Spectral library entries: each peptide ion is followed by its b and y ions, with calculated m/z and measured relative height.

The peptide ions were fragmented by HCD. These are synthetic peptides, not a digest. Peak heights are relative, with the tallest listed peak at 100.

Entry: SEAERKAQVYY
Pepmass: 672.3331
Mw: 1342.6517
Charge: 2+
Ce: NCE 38
ms2:
  182.08: 30  # y1
  217.08: 100  # b2
  288.12: 20  # b3
  345.14: 49  # y2
  386.70: 10  # b7(2+)
  417.16: 5  # b4
  450.73: 22  # b8(2+)
  500.26: 10  # b9(2+)
  573.26: 27  # b5
  701.36: 30  # b6
  771.40: 4  # y6
  772.39: 31  # b7
  900.45: 92  # b8
  927.50: 4  # y7
  999.52: 26  # b9
  1056.55: 6  # y8
  1127.58: 15  # y9
  1162.59: 5  # b10

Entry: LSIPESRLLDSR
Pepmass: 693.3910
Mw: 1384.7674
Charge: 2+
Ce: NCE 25
ms2:
  175.12: 2  # y1
  201.12: 1  # b2
  262.15: 100  # y2
  377.18: 1  # y3
  423.74: 3  # y7(2+)
  536.79: 2  # y9(2+)
  593.33: 1  # y10(2+)
  636.85: 2  # y11(2+)
  759.45: 1  # y6
  846.48: 1  # y7
  1072.57: 1  # y9
  1124.63: 81  # b10
  1211.66: 1  # b11

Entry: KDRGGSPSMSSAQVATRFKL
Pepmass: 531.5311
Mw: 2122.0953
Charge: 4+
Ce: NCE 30
ms2:
  132.10: 100  # y1
  301.16: 6  # b6(2+)
  349.68: 9  # b7(2+)
  393.20: 19  # b8(2+)
  502.23: 22  # b10(2+)
  508.27: 29  # y14(3+)
  517.31: 7  # y9(2+)
  545.75: 13  # b11(2+)
  581.27: 23  # b12(2+)
  601.31: 6  # b6
  604.34: 40  # y11(2+)
  627.33: 11  # y18(3+)
  645.30: 29  # b13(2+)
  664.67: 15  # b19(3+)
  665.67: 9  # y19(3+)
  669.86: 15  # y12(2+)
  694.83: 7  # b14(2+)
  735.45: 40  # y6
  834.52: 20  # y7

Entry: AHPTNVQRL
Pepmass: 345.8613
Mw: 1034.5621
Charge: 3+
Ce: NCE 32
ms2:
  132.10: 4  # y1
  209.10: 100  # b2
  288.20: 23  # y2
  306.16: 4  # b3
  407.20: 12  # b4
  416.26: 81  # y3
  515.33: 18  # y4
  521.25: 9  # b5
  620.32: 3  # b6

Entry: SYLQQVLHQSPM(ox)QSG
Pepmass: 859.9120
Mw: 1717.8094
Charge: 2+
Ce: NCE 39
ms2:
  163.07: 7  # y2
  251.10: 100  # b2
  291.13: 12  # y3
  364.19: 23  # b3
  438.17: 6  # y4
  492.25: 12  # b4
  535.22: 24  # y5
  620.30: 11  # b5
  622.25: 5  # y6
  719.37: 13  # b6
  832.46: 4  # b7
  969.52: 10  # b8
  1097.57: 10  # b9
  1184.61: 9  # b10

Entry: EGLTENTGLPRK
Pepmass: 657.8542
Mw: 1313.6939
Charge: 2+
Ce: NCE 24
ms2:
  147.11: 8  # y1
  187.07: 25  # b2
  300.16: 18  # b3
  303.21: 4  # y2
  393.24: 4  # y7(2+)
  400.27: 100  # y3
  401.20: 13  # b4
  457.76: 10  # y8(2+)
  508.28: 61  # y9(2+)
  513.35: 12  # y4
  530.25: 10  # b5
  564.82: 35  # y10(2+)
  570.37: 48  # y5
  584.80: 7  # b11(2+)
  593.33: 55  # y11(2+)
  644.29: 8  # b6
  671.42: 32  # y6
  745.34: 8  # b7
  785.46: 67  # y7
  802.36: 4  # b8
  914.51: 46  # y8
  915.44: 13  # b9
  1015.55: 54  # y9
  1128.64: 3  # y10
  1168.60: 8  # b11

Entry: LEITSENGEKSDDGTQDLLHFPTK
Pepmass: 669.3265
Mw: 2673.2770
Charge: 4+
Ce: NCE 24
ms2:
  147.11: 1  # y1
  243.13: 55  # b2
  248.16: 1  # y2
  315.17: 1  # y5(2+)
  345.21: 5  # y3
  356.22: 5  # b3
  371.72: 1  # y6(2+)
  428.26: 2  # y7(2+)
  457.27: 2  # b4
  485.77: 1  # y8(2+)
  492.28: 4  # y4
  549.80: 1  # y9(2+)
  567.95: 1  # y15(3+)
  600.32: 1  # y10(2+)
  628.84: 3  # y11(2+)
  629.34: 6  # y5
  629.97: 1  # y17(3+)
  652.30: 1  # b12(2+)
  667.99: 3  # y18(3+)
  686.35: 2  # y12(2+)
  711.00: 3  # y19(3+)
  728.34: 1  # b20(3+)
  740.01: 18  # y20(3+)
  742.42: 3  # y6
  743.86: 1  # y13(2+)
  773.70: 58  # y21(3+)
  777.36: 1  # b21(3+)
  787.38: 2  # y14(2+)
  787.38: 2  # b7
  811.39: 100  # y22(3+)
  843.40: 1  # b23(3+)
  851.43: 1  # y15(2+)
  854.40: 17  # y23(3+)
  855.51: 1  # y7
  910.40: 1  # b17(2+)
  915.95: 1  # y16(2+)
  944.46: 2  # y17(2+)
  966.94: 1  # b18(2+)
  970.54: 2  # y8
  1001.48: 3  # y18(2+)
  1066.00: 1  # y19(2+)
  1098.59: 1  # y9
  1109.52: 4  # y20(2+)
  1160.04: 2  # y21(2+)
  1165.54: 1  # b21(2+)
  1256.66: 1  # y11

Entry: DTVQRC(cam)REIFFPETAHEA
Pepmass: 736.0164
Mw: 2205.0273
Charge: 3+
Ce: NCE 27
ms2:
  217.08: 2  # b2
  219.10: 3  # y2
  356.16: 21  # y3
  427.19: 3  # y4
  458.72: 3  # b7(2+)
  523.25: 3  # b8(2+)
  528.24: 4  # y5
  579.79: 2  # b9(2+)
  653.32: 3  # b10(2+)
  726.86: 19  # b11(2+)
  754.34: 5  # y7
  839.90: 17  # b13(2+)
  881.92: 7  # y14(2+)
  890.43: 16  # b14(2+)
  925.95: 100  # b15(2+)
  994.48: 13  # b16(2+)
  995.48: 10  # y16(2+)

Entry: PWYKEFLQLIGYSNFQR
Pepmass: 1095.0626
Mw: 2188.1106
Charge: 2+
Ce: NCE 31
ms2:
  175.12: 28  # y1
  284.14: 100  # b2
  447.20: 28  # b3
  575.30: 10  # b4
  651.32: 15  # y5
  704.34: 14  # b5
  814.38: 20  # y6
  851.41: 16  # b6
  871.41: 88  # y7
  953.50: 17  # y15(2+)
  964.49: 23  # b7
  984.49: 56  # y8
  1097.57: 53  # y9
  1225.63: 70  # y10
  1318.72: 11  # b10
  1485.78: 64  # y12
  1614.83: 50  # y13
  1742.92: 12  # y14
  1905.99: 13  # y15

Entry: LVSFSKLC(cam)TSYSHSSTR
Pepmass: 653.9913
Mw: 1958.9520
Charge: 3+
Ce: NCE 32
ms2:
  175.12: 10  # y1
  213.16: 25  # b2
  294.15: 7  # y5(2+)
  300.19: 8  # b3
  337.66: 2  # y6(2+)
  363.20: 3  # y3
  450.23: 25  # y4
  513.24: 2  # y9(2+)
  587.29: 14  # y5
  593.25: 11  # y10(2+)
  649.79: 12  # y11(2+)
  674.32: 20  # y6
  713.84: 15  # y12(2+)
  757.36: 33  # y13(2+)
  830.89: 21  # y14(2+)
  837.38: 10  # y7
  874.41: 100  # y15(2+)
  923.94: 12  # y16(2+)
  924.42: 24  # y8
  1025.46: 15  # y9
  1185.50: 26  # y10
  1298.58: 16  # y11

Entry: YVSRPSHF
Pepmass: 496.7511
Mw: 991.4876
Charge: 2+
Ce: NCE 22
ms2:
  166.09: 15  # y1
  263.14: 27  # b2
  303.15: 9  # y2
  365.69: 10  # y6(2+)
  414.21: 100  # b7(2+)
  415.22: 7  # y7(2+)
  487.23: 12  # y4
  506.27: 17  # b4
  643.33: 5  # y5
  690.36: 5  # b6
  730.36: 95  # y6
  827.42: 19  # b7
  829.43: 10  # y7

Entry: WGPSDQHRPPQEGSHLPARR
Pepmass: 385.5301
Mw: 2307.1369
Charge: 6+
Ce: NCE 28
ms2:
  175.12: 26  # y1
  244.11: 3  # b2
  250.16: 100  # y4(2+)
  250.49: 17  # y6(3+)
  279.50: 4  # y7(3+)
  298.51: 13  # y8(3+)
  306.70: 42  # y5(2+)
  375.23: 14  # y6(2+)
  416.56: 10  # y11(3+)
  418.75: 13  # y7(2+)
  447.26: 38  # y8(2+)
  448.91: 19  # y12(3+)
  499.31: 47  # y4
  500.94: 33  # y13(3+)
  511.78: 37  # y9(2+)
  543.22: 4  # b5
  546.63: 35  # y14(3+)
  575.81: 9  # y10(2+)
  589.32: 14  # y15(3+)
  624.33: 9  # y11(2+)
  627.66: 5  # y16(3+)
  643.80: 3  # b11(2+)
  656.67: 8  # y17(3+)
  672.86: 9  # y12(2+)

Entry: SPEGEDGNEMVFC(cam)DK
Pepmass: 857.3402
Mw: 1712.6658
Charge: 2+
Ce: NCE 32
ms2:
  147.11: 13  # y1
  185.09: 45  # b2
  262.14: 27  # y2
  314.13: 27  # b3
  371.16: 10  # b4
  422.17: 58  # y3
  500.20: 13  # b5
  569.24: 100  # y4
  615.23: 11  # b6
  668.31: 33  # y5
  786.29: 3  # b8
  799.35: 30  # y6
  813.82: 27  # y14(2+)
  915.33: 10  # b9
  928.39: 12  # y7
  1042.43: 6  # y8
  1046.37: 7  # b10
  1099.45: 33  # y9
  1145.44: 4  # b11
  1214.48: 34  # y10
  1292.51: 2  # b12
  1343.52: 11  # y11
  1400.55: 41  # y12
  1529.59: 20  # y13

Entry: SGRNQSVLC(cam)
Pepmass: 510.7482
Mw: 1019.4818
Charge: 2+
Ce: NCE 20
ms2:
  179.05: 94  # y1
  292.13: 100  # y2
  301.16: 1  # b3
  365.19: 9  # b7(2+)
  391.20: 4  # y3
  415.20: 1  # b4
  421.73: 17  # b8(2+)
  478.23: 5  # y4
  543.26: 6  # b5
  630.30: 7  # b6
  729.36: 91  # b7
  842.45: 95  # b8